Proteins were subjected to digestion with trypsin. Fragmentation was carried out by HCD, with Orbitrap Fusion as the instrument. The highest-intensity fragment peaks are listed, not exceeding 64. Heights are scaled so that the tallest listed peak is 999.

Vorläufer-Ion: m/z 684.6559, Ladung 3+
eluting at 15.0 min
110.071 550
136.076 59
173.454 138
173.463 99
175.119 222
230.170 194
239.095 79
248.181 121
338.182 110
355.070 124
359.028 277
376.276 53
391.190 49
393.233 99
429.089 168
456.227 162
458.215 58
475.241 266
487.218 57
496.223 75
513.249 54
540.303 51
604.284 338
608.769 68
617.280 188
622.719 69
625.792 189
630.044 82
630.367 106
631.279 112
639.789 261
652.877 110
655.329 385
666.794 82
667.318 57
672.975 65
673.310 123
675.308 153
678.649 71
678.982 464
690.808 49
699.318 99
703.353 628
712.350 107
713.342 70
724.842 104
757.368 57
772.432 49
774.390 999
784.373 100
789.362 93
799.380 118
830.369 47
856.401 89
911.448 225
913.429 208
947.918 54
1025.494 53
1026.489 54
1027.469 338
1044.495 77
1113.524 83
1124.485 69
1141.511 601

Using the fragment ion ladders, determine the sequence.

The precursor m/z of 684.6559 at charge 3+ translates to a neutral mass of 2050.946 Da.

y series, reading in from the C-terminus, initial value water plus a proton (19.018):
y1 175.119: +156.101 = R
y2 338.182: +163.063 = Y
y3 475.241: +137.059 = H
y4 604.284: +129.043 = E
y5 703.353: +99.069 = V
y6 774.390: +71.037 = A
y7 911.448: +137.058 = H
y8 1025.494: +114.046 = N
Last y ion to whole peptide (MH+): 1026.46 = a gap that this step does not resolve

b ions, from the N-terminus, starting at a proton (1.007):
b1 393.233: +392.226 = Y with the terminal +229.16
b2 540.303: +147.070 = F
b3 655.329: +115.026 = D
b4 712.350: +57.021 = G
b5 799.380: +87.030 = S
b6 856.401: +57.021 = G
b7 913.429: +57.028 = G
b8 1027.469: +114.040 = N
b9 1141.511: +114.042 = N

(+229.16)-YFDGSGGNNHAVEHYR matches; calculated mass 2050.945 Da.

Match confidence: 99%
Fragment annotation: y6 (774.390); y5 (703.353); b9 (1141.511); immonium H (110.071); parent-NH3^3+ (678.982); b3 (655.329); y4 (604.284); b8 (1027.469); y3 (475.241); b10^2+ (639.789); y7 (911.448); y1 (175.119); b7 (913.429); whole tag (230.170); y7^2+ (456.227); b11^2+ (675.308); b5 (799.380); b10-NH3^2+ (631.279); y2 (338.182); b4 (712.350); b12^2+ (724.842); b1 (393.233); y13^2+ (699.318); b13^2+ (789.362); b6 (856.401); b11-NH3^2+ (666.794); parent-H2O^3+ (678.649); b9-NH3 (1124.485); immonium Y (136.076); y3-NH3 (458.215); y6-NH3 (757.368); y8^2+ (513.249); y8 iso1 (1026.489); y8 (1025.494); b2 (540.303); y13-NH3^2+ (690.808); y15^2+ (830.369)